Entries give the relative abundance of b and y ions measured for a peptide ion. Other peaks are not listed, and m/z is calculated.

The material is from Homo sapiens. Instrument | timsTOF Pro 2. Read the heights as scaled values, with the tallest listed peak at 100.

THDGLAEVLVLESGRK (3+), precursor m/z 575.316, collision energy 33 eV
303.214 43 y2
447.267 36 y4
451.277 46 y8^2+
500.811 28 y9^2+
524.246 71 b5
576.310 64 y5
595.283 63 b6
600.851 28 y11^2+
685.904 43 y13^2+
689.394 78 y6
711.367 23 b14^2+
724.326 100 b7
743.417 73 y14^2+
788.462 54 y7
823.394 49 b8
901.547 16 y8
936.479 52 b9
1000.615 18 y9
1035.547 29 b10
1129.658 26 y10
1200.695 31 y11
1277.674 28 b12

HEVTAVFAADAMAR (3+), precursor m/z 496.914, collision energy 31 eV
246.156 64 y2
467.225 57 b4
521.254 45 b10^2+
538.262 100 b5
563.261 49 y5
634.298 52 y6
637.330 57 b6
705.335 83 y7
784.399 50 b7
852.403 52 y8
855.436 35 b8

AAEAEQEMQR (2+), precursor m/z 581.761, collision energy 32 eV
272.124 98 b3
303.178 83 y2
434.218 41 y3
563.261 77 y4
691.319 82 y5
820.362 64 y6
891.399 100 y7
988.404 44 b9
1020.441 9 y8

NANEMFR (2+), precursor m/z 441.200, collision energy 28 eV
322.187 100 y2
429.173 49 b4
453.228 100 y3
582.270 52 y4
696.313 76 y5
707.282 59 b6
767.350 15 y6

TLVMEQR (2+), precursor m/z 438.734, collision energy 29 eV
215.139 32 b2
303.178 37 y2
314.207 23 b3
432.220 27 y3
563.261 48 y4
662.329 100 y5
775.413 21 y6

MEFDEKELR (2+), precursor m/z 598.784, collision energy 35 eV
288.203 92 y2
523.186 22 b4
545.341 65 y4
674.383 53 y5
780.323 26 b6
789.410 100 y6
909.366 64 b7
936.479 84 y7
1065.521 51 y8

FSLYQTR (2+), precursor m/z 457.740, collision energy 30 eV
276.167 48 y2
404.225 58 y3
567.289 90 y4
680.373 100 y5
767.405 71 y6